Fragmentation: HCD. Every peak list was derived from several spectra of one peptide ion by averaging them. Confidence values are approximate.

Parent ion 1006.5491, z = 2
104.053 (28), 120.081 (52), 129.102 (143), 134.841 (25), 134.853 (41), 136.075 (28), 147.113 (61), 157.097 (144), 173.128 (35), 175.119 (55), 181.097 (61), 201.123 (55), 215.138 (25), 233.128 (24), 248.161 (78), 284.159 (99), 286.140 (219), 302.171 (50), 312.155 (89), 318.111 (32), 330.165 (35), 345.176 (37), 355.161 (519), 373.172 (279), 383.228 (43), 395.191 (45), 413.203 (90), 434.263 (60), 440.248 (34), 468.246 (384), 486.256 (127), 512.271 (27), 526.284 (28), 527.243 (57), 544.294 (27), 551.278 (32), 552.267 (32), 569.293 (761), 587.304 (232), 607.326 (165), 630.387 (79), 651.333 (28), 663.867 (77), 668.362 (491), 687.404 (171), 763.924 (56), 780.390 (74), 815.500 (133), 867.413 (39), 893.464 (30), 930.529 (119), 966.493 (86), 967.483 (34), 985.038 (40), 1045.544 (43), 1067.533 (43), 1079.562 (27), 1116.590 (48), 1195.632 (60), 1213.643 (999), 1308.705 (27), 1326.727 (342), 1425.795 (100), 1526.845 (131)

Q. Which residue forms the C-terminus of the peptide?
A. Lysine [K].

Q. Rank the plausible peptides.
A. (carb)-LESITVLPADDKGPVSVTK
Confidence in the match: 0.99
Alternative assignments: none in contention

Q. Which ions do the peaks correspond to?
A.
- 129.102: a1
- 147.113: y1
- 157.097: b1
- 173.128: int SI-28
- 201.123: int SI
- 215.138: int IT
- 248.161: y2
- 284.159: int PVS
- 286.140: b2
- 302.171: int SIT
- 312.155: int ESI-18
- 330.165: int ESI
- 345.176: a3
- 355.161: b3-18
- 373.172: b3
- 383.228: int PVSV
- 434.263: y4
- 468.246: b4-18
- 486.256: b4
- 527.243: int PADDK
- 569.293: b5-18
- 587.304: b5
- 607.326: y12(2+)
- 630.387: y6
- 663.867: y13(2+)
- 668.362: b6-18
- 687.404: y7
- 763.924: y15(2+)
- 815.500: y8
- 930.529: y9
- 1045.544: y10
- 1116.590: y11
- 1195.632: y12-18
- 1213.643: y12
- 1326.727: y13
- 1425.795: y14
- 1526.845: y15

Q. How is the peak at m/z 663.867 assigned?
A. The m/z 663.867 peak is y13(2+), meaning the last 13 residues (LPADDKGPVSVTK), charge 2+.